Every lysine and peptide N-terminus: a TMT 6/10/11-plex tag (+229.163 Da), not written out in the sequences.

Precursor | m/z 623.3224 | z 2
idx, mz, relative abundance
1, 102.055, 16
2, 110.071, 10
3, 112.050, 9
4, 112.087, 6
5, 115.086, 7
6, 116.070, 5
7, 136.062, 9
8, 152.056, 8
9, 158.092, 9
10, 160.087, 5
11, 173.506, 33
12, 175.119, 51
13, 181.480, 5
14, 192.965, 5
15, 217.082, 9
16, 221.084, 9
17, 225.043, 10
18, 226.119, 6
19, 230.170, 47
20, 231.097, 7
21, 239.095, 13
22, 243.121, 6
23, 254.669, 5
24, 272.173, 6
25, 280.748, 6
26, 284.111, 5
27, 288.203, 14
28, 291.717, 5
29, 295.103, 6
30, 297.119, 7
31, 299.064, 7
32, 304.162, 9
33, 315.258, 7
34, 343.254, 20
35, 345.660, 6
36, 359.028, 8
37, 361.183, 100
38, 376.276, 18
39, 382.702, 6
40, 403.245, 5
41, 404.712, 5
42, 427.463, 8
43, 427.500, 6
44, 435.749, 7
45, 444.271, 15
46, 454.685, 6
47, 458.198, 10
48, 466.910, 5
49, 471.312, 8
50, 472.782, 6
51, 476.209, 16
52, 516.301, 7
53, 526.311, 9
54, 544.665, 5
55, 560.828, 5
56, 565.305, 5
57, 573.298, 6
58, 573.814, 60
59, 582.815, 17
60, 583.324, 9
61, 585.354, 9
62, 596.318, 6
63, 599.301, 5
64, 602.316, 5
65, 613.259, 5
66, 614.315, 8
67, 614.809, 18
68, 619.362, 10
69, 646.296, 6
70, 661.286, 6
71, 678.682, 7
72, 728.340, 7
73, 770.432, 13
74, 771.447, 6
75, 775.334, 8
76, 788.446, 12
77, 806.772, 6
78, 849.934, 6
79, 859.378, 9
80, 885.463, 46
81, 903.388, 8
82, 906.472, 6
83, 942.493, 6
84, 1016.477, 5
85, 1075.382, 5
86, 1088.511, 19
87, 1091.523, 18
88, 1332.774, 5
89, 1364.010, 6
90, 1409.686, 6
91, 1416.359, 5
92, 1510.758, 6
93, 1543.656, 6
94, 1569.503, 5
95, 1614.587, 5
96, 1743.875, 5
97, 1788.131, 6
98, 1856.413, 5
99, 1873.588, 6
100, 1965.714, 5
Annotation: 102.055 is immonium E, 112.087 is immonium R-NH3, 158.092 is y1-NH3, 175.119 is y1, 230.170 is tag ion, 304.162 is y2, 315.258 is a1, 343.254 is b1, 361.183 is y3, 458.198 is y4-H2O, 471.312 is b2, 476.209 is y4, 585.354 is b3, 614.315 is prec-H2O²⁺, 614.809 is prec-NH3²⁺, 661.286 is y6, 770.432 is b5, 775.334 is y7, 885.463 is b6, 903.388 is y8, 942.493 is b7
Proposed sequence: LQNGQN(+0.98)GER 0.99
Modified residues: deamidation on N6 | Theoretical neutral mass: 1244.6312 Da | Error: -0.8 ppm | Share of listed intensity explained: 39% | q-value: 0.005 | Neutral mass: 1244.630 Da

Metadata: Species sampled: Homo sapiens. SDS lysis of frozen tumour tissue, pooling per subgroup, trypsin digestion, TMT 4-plex labelling, basic pH RP fractionation into 12 fractions, TiO2 phosphopeptide enrichment; nanoLC-MS/MS on Orbitrap Fusion/Velos, HCD, data-dependent. Conditions of this sample: material: pituitary tumour tissue; clinical group: non-functioning pituitary tumour; extract: TiO2 phosphopeptide enrichment; tmt channels: non-invasive/non-recurrent (126), invasive (127, 129), recurrent (130); fraction: bRPLC fraction 11. The digesting enzyme was trypsin. Fragmentation type: HCD.